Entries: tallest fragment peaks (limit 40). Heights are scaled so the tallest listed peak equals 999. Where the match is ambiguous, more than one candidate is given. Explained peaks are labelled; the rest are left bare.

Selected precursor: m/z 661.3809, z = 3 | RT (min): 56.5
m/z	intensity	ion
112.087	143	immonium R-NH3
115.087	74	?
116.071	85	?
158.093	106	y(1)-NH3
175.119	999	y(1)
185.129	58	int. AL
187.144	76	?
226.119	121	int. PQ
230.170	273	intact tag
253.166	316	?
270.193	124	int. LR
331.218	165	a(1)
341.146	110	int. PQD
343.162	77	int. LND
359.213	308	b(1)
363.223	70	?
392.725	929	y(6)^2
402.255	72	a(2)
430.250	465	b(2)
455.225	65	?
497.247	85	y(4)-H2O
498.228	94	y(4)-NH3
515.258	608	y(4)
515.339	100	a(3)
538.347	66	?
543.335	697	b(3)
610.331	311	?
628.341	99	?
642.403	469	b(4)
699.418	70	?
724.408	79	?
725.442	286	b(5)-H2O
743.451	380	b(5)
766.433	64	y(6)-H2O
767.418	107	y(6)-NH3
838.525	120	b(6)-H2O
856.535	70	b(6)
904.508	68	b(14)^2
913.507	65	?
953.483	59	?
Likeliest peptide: (tmt)-EALVTILNDLRPQDR
Est. probability: 99%
Mods: a TMT 6/10/11-plex tag on the N-terminus | Molecular formula: C83[13C]4H149N24[15N]O27 | Calculated mass: 1981.1159 Da | Precursor mass error: +2.5 ppm | Matched intensity: 83% | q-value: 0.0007 | Protein: Inter-alpha-trypsin inhibitor heavy chain H5 (Itih5, Q8BJD1) | Residues: 316-330 | Organism: Mus musculus | Precursor neutral mass: 1981.121 Da

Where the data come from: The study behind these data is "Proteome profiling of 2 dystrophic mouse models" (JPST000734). The origin of the sample is Mus musculus. Recorded for this sample: strain: C57BL/6 background; material: tibialis anterior muscle; health: mixed: healthy and Duchenne muscular dystrophy models; time: 16 weeks of age; multiplexed genotypes: wild type, mdx, mdx52 (3 mice each); fraction: IEF fraction 43. Cleaved with trypsin. For these measurements the instrument was Q Exactive and fragmentation was done by HCD.